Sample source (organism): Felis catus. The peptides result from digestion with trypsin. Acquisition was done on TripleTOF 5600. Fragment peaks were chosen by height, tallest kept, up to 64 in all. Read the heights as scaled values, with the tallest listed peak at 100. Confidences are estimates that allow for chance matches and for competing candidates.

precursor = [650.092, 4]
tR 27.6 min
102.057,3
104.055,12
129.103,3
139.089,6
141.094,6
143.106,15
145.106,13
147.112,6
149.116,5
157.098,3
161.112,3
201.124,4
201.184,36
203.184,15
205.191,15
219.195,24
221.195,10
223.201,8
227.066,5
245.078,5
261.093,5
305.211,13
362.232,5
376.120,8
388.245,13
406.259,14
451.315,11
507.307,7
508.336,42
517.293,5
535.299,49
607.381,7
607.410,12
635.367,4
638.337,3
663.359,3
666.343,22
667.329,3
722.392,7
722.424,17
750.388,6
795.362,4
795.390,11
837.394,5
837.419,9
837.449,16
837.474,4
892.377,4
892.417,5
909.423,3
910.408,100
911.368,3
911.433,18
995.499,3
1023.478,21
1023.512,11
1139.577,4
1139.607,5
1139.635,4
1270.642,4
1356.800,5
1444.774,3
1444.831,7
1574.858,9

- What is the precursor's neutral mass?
  The value is 2596.339 Da, the product of (m/z − 1.00728) and 4.

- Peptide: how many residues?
  Its length is 15 residues.

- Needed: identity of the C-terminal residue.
  It is lysine (K).

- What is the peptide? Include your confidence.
  (itraq8)-TEMEDLMSSK(itraq8)DDVGK(itraq8) (prob. 99%)

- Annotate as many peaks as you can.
  451.32 is y1; 508.34 is y2; 607.41 is y3; 722.42 is y4; 837.47 is y5; 1356.80 is y7; 1574.86 is y9; 406.26 is b1; 535.30 is b2; 666.34 is b3; 795.39 is b4; 910.41 is b5; 1023.51 is b6; 517.29 is b2-H2O; 892.42 is b5-H2O; 507.31 is a2; 638.34 is a3; 995.50 is a6; 129.10 is internal-VG-CO; 157.10 is internal-VG; 227.07 is internal-ED-H2O; 245.08 is internal-ED; 635.37 is internal-SK(itraq8)D; 663.36 is internal-K(itraq8)DD; 722.39 is internal-SSK(itraq8)D; 750.39 is internal-SK(itraq8)DD; 104.06 is immonium M; 305.21 is tag ion

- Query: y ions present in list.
  y1, y2, y3, y4, y5, y7 and y9.